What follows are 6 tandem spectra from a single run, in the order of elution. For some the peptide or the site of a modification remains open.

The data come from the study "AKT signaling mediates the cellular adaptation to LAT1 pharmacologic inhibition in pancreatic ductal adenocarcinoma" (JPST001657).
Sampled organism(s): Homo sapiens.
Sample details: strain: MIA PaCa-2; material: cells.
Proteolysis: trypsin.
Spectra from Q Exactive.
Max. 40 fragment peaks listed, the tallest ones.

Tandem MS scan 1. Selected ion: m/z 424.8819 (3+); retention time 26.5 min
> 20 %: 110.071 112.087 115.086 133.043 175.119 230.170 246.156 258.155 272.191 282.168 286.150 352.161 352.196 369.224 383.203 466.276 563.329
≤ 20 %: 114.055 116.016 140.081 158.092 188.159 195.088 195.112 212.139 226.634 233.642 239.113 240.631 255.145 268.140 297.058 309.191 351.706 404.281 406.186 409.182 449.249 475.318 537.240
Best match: unassigned

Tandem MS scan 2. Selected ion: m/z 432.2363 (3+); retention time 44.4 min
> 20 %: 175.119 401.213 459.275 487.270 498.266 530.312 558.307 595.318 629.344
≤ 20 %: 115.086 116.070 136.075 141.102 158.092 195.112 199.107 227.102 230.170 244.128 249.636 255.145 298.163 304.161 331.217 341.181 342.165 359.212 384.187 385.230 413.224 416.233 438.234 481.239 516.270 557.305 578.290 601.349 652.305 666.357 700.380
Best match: [TMT6plex]-EGAAAAPPPER
Confidence in the match: 99%
Ion assignments:
- b4, 558.307
- b3, 487.270
- y4, 498.266
- b5, 629.344
- y5, 595.318
- y1, 175.119
- y3, 401.213
- a4, 530.312
- a3, 459.275
- b2, 416.233
- y4++, 249.636
- a5, 601.349
- y3-NH3, 384.187
- y4-NH3, 481.239
- whole tag, 230.170
- b1, 359.212
- int(PE), 227.102
- b6, 700.380
- y5++, 298.163
- int(PP), 195.112
- int(PE-CO), 199.107
- y1-NH3, 158.092
- a1, 331.217
- y5-NH3, 578.290
- y2, 304.161
- y6, 666.357

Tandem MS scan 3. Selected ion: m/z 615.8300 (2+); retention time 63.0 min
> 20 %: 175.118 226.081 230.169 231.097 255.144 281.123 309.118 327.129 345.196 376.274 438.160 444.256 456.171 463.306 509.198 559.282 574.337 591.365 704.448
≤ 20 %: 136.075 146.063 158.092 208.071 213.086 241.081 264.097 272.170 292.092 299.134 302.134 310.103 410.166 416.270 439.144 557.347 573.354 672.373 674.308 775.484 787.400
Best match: unassigned

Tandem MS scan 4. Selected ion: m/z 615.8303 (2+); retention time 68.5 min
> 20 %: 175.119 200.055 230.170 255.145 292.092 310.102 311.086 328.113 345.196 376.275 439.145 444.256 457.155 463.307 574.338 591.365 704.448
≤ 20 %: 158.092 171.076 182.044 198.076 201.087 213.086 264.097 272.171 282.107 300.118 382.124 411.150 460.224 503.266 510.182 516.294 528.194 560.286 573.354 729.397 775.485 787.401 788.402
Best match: unidentified

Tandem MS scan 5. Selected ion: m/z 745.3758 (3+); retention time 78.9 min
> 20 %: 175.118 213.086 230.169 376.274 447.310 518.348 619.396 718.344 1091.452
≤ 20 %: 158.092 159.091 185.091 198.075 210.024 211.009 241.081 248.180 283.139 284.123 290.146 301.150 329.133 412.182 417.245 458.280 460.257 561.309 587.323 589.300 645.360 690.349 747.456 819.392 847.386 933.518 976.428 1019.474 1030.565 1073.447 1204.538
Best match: [TMT6plex]-TEEEEEDLPDAQTAAK[TMT6plex]
Confidence in the match: 99%
Ion assignments:
- b7, 1091.452
- whole tag, 230.169
- y2, 447.310
- int(PD), 213.086
- y1, 376.274
- y4, 619.396
- y3, 518.348
- b4, 718.344
- b5, 847.386
- int(PDA), 284.123
- b3, 589.300
- b2, 460.257
- int(PD-CO), 185.091
- b8, 1204.538
- b6, 976.428
- b7-H2O, 1073.447
- y5, 747.456
- int(PDAQ), 412.182
- y8, 1030.565
- a5, 819.392
- a4, 690.349
- int(AQT), 301.150
- int(AQT-H2O), 283.139
- a3, 561.309
- y7, 933.518

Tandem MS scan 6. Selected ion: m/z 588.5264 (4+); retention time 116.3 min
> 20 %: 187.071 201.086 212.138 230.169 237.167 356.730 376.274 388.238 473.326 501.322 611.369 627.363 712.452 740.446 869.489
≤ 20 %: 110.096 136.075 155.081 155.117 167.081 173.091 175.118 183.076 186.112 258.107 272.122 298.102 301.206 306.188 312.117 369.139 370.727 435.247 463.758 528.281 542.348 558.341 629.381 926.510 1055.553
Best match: [TMT6plex]-ASLGS[Phospho]LEGEAEAEASS[Phospho]PK[TMT6plex]
Confidence in the match: 95%
Ion assignments:
- y2, 473.326
- int(EA), 201.086
- y1, 376.274
- b3, 501.322
- b5-H3PO4, 627.363
- whole tag, 230.169
- b2, 388.238
- b6-H3PO4, 740.446
- int(EG), 187.071
- b7-H3PO4, 869.489
- y2++, 237.167
- b4, 558.341
- int(EA-CO), 173.091
- int(GEA), 258.107
- y3-H3PO4, 542.348
- b1, 301.206
- int(EA-H2O), 183.076
- b9-H3PO4, 1055.553
- int(AEA), 272.122
- b8-H3PO4, 926.510
- y4-H3PO4, 629.381